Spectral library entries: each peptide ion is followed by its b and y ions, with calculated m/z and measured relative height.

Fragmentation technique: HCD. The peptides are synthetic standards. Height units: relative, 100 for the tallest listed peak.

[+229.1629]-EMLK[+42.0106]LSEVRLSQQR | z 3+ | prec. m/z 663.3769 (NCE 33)
175.119: 34 = y1+
303.178: 4 = y2+
359.213: 16 = b1+
387.225: 21 = b4++
394.230: 2 = y6++
431.236: 2 = y3+
443.767: 100 = b5++
487.283: 5 = b6++
490.253: 9 = b2+
508.286: 2 = y8++
518.268: 11 = y4+
551.802: 5 = y9++
603.337: 14 = b3+
631.352: 18 = y5+
679.389: 13 = b9++
693.397: 7 = y11++
735.931: 2 = b10++
749.939: 6 = y12++
773.443: 25 = b4+
779.447: 6 = b11++
815.459: 14 = y13++
843.477: 12 = b12++
886.522: 10 = y7+
907.506: 17 = b13++
973.559: 4 = b6+
1102.596: 10 = y9+

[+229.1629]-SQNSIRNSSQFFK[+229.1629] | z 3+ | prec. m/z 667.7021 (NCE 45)
317.202: 43 = b1+
376.276: 91 = y1+
445.261: 47 = b2+
458.264: 9 = b6++
515.286: 7 = b7++
523.344: 65 = y2+
559.304: 72 = b3+
602.318: 10 = b9++
646.336: 100 = b4+
666.347: 16 = b10++
670.413: 42 = y3+
739.881: 4 = b11++
759.420: 39 = b5+
798.471: 10 = y4+
813.415: 4 = b12++
885.503: 12 = y5+
972.535: 9 = y6+
1086.578: 13 = y7+
1116.596: 3 = b8+
1203.628: 3 = b9+
1331.687: 3 = b10+

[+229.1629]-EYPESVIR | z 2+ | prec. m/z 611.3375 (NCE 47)
175.119: 100 = y1+
288.203: 12 = y2+
350.703: 1 = y6++
359.213: 99 = b1+
387.271: 5 = y3+
474.303: 28 = y4+
522.276: 84 = b2+
603.346: 4 = y5+
619.329: 6 = b3+
700.399: 12 = y6+
748.371: 29 = b4+
835.404: 18 = b5+
863.462: 10 = y7+
934.472: 1 = b6+

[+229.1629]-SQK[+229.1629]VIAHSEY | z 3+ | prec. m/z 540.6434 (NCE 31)
182.081: 8 = y1+
311.124: 1 = y2+
398.156: 2 = y3+
401.763: 4 = b3++
451.297: 16 = b4++
507.839: 31 = b5++
535.215: 4 = y4+
543.358: 100 = b6++
606.252: 1 = y5+
611.887: 26 = b7++
655.403: 5 = b8++
719.925: 3 = b9++
1014.671: 1 = b5+
1085.708: 4 = b6+

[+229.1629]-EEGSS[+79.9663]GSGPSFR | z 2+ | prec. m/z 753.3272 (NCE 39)
175.119: 100 = y1+
322.187: 14 = y2+
359.213: 55 = b1+
488.255: 47 = b2+
506.272: 18 = y4+
545.277: 28 = b3+
563.294: 20 = y5+
632.309: 15 = b4+
650.326: 14 = y6+
707.347: 29 = y7+

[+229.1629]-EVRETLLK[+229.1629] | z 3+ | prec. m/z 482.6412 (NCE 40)
245.184: 3 = y2++
307.695: 25 = b3++
359.213: 42 = b1+
372.216: 7 = b4++
376.276: 97 = y1+
422.740: 11 = b5++
458.281: 30 = b2+
479.282: 9 = b6++
489.360: 100 = y2+
494.821: 4 = y6++
535.824: 9 = b7++
544.355: 43 = y7++
602.444: 27 = y3+
614.382: 4 = b3+
703.492: 17 = y4+
743.425: 3 = b4+
832.534: 13 = y5+
844.473: 3 = b5+
957.557: 7 = b6+
1070.641: 6 = b7+

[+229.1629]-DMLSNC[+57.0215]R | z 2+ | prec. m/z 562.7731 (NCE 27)
175.119: 60 = y1+
335.150: 11 = y2+
345.197: 100 = b1+
449.193: 6 = y3+
476.238: 29 = b2+
536.225: 21 = y4+
589.322: 67 = b3+
649.309: 16 = y5+
676.354: 27 = b4+
780.349: 51 = y6+
790.397: 25 = b5+
950.427: 16 = b6+

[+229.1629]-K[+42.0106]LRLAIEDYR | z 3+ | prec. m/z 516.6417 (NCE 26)
175.119: 1 = y1+
335.234: 1 = b3++
338.182: 63 = y2+
548.358: 2 = b7++
605.871: 100 = b8++
687.403: 1 = b9++